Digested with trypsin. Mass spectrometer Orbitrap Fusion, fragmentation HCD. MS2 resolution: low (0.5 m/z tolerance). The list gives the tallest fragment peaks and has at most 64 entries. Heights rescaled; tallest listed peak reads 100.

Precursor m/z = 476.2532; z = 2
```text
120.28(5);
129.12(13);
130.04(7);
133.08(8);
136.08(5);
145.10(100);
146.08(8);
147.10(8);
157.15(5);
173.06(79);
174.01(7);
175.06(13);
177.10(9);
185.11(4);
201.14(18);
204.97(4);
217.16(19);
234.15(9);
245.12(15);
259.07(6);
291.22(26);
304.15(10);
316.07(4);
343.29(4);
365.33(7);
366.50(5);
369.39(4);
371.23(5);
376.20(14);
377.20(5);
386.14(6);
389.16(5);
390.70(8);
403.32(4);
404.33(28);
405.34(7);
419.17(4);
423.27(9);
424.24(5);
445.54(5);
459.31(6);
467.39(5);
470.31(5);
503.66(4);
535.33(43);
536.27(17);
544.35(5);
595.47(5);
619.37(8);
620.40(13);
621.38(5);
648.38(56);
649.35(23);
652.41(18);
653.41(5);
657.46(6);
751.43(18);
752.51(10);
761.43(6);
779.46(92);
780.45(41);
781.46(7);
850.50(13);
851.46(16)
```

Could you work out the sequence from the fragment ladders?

The neutral mass of the precursor (m/z 476.2532, 2+) is 950.492 Da.

In the y series, reading runs from the C-terminus and begins at water plus a proton (19.018):
y1 147.10: +128.08 = K/Q
y2 234.15: +87.05 = S
y3 291.22: +57.07 = G
y4 404.33: +113.11 = L/I
y5 535.33: +131.00 = M
y6 648.38: +113.05 = L/I
y7 779.46: +131.08 = M
y8 850.50: +71.04 = A
The whole peptide (MH+) lies 101.00 above the last y ion, matching T

With a proton (1.007) as the starting point, the b ladder from the N-terminus reads:
b2 173.06: +172.05 = a gap, perhaps A + T, or D + G
b3 304.15: +131.09 = M

Matched to TAMLMLGSK, 950.493 Da calc. Telling L from I or K from Q takes more than these masses.

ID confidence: 0.99
Peak annotations: 129.12 y(1)-H2O, 145.10 a(2), 147.10 y(1), 173.06 b(2), 217.16 y(2)-NH3, 234.15 y(2), 291.22 y(3), 304.15 b(3), 404.33 y(4), 405.34 y(4) isotope, 467.39 p-H2O^2+, 535.33 y(5), 536.27 y(5) isotope, 648.38 y(6), 649.35 y(6) isotope, 761.43 y(7)-H2O, 779.46 y(7), 780.45 y(7) isotope, 850.50 y(8)